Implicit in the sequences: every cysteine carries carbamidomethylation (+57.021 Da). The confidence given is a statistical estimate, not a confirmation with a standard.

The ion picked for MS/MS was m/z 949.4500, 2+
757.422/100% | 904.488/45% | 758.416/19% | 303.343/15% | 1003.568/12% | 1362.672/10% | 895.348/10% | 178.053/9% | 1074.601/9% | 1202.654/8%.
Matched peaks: y7 (757.42), b7 (895.35), y8 (904.49), y9 (1003.57), y10 (1074.60), y11 (1202.65), y12 (1362.67)
Possible sequences:
- VCEFCQAVFPPSITSR (90%)
Modifications: only the fixed ones; Calculated monoisotopic mass: 1896.8862 Da; Error: -0.4 ppm; Cleavages seen: 6 of 15; Taxon: Homo sapiens; Measured neutral mass: 1896.885 Da; Order not shown by the fragments: V1-F4, P10-R16

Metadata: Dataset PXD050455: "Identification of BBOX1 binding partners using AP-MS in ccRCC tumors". This sample is of Homo sapiens origin. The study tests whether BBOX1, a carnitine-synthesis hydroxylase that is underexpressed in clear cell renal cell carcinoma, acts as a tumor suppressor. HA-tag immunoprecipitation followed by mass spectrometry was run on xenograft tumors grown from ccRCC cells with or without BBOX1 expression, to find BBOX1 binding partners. Experimental condition: material: cell-derived xenograft tumor; extract: HA-agarose immunoprecipitate, tryptic digest. The peptides result from digestion with trypsin. Fragment spectra were generated by HCD and measured on Q Exactive HF.